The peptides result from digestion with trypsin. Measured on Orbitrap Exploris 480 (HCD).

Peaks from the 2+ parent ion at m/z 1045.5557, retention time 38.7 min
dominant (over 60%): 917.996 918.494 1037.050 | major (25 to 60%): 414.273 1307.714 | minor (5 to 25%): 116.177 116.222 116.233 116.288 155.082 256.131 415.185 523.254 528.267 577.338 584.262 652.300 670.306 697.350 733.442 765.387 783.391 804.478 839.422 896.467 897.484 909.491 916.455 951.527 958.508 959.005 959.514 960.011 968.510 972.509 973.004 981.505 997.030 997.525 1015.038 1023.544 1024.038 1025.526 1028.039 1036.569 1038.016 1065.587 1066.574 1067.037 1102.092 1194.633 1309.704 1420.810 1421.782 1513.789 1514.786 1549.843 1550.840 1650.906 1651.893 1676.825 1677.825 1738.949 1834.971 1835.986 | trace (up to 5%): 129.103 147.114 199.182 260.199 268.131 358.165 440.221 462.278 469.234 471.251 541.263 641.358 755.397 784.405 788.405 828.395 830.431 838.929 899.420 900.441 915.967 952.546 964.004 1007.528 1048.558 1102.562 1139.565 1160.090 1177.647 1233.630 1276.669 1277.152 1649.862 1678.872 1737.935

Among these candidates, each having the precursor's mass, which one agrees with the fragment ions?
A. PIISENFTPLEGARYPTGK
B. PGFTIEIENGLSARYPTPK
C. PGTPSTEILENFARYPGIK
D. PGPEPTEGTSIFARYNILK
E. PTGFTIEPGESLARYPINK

It's C: PGTPSTEILENFARYPGIK. Tally of matched b and y ions: 3 for A, 5 for B, 32 for C, 7 for D and 7 for E.

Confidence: 99%
Labelled peaks:
y1-H2O 129.103
y1 147.114
b2 155.082
b3 256.131
y2 260.199
y4 414.273
PSTE internal 415.185
b5 440.221
b6-H2O 523.254
PSTEI internal 528.267
b6 541.263
y5 577.338
PSTEIL internal 641.358
b7-H2O 652.300
b7 670.306
y6 733.442
a8 755.397
b8-H2O 765.387
b8 783.391
y7 804.478
b15++ 838.929
b9 896.467
y16-NH3++ 909.491
b17++ 915.967
y16++ 917.996
y16++ isotope 918.494
y8 951.527
y17-H2O++ 959.514
y17-NH3++ 960.011
b18-NH3++ 964.004
y17++ 968.510
b18++ 972.509
b18++ isotope 973.004
y18++ 997.030
a10 997.525
b10-H2O 1007.528
b10 1025.526
parent-H2O++ 1036.569
parent-NH3++ 1037.050
y9-NH3 1048.558
y9 1065.587
b11 1139.565
y10 1194.633
y11 1307.714
y12 1420.810
b14 1513.789
b14 isotope 1514.786
y13 1549.843
y13 isotope 1550.840
y14 1650.906
b15 1676.825
b15 isotope 1677.825
y15 1737.935
y15 isotope 1738.949
y16 1834.971
y16 isotope 1835.986